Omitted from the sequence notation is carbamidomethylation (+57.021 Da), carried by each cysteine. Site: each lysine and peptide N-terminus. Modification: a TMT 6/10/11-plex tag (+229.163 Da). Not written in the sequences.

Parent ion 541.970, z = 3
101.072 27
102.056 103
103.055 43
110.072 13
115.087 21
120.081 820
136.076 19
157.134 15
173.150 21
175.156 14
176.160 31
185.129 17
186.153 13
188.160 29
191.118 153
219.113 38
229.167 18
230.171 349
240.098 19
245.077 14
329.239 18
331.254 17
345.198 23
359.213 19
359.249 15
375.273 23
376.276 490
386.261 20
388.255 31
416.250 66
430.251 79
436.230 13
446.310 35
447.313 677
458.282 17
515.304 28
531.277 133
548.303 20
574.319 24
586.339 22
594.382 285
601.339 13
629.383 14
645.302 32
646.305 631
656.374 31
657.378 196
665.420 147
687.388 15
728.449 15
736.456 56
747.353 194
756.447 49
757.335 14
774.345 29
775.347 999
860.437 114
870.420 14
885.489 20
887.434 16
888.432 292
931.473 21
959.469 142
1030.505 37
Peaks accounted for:
mz,ion
376.276,y1+
447.313,y2+
594.382,y3+
665.420,y4+
736.456,y5+
416.250,b1+
531.277,b2+
646.305,b3+
775.347,b4+
888.432,b5+
959.469,b6+
1030.505,b7+
359.249,y1-NH3+
757.335,b4-H2O+
870.420,b5-H2O+
388.255,a1+
747.353,a4+
860.437,a5+
931.473,a6+
157.134,internal LA-CO
185.129,internal LA
191.118,internal AF-CO
219.113,internal AF
245.077,internal DE
102.056,imm(E)
120.081,imm(F)
230.171,intact tag
Call: WDDELAAFAK, 90%
Molecular formula: C70[13C]8H116N14[15N]2O21
Calculated mass: 1622.8710 Da
Intensity explained: 85%
Cleavages seen: 9 of 9
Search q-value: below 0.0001
From protein: Peptidase inhibitor 16 (Pi16, Q9ET66)
Location: 61-70
Taxon: Mus musculus
Precursor neutral mass: 1622.888 Da

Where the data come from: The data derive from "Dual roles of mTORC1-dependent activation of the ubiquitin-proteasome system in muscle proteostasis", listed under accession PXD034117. Origin (species): Mus musculus. Recorded for this sample: material: skeletal muscle. Digestion of the proteins employed trypsin. Spectrometer: Q Exactive HF.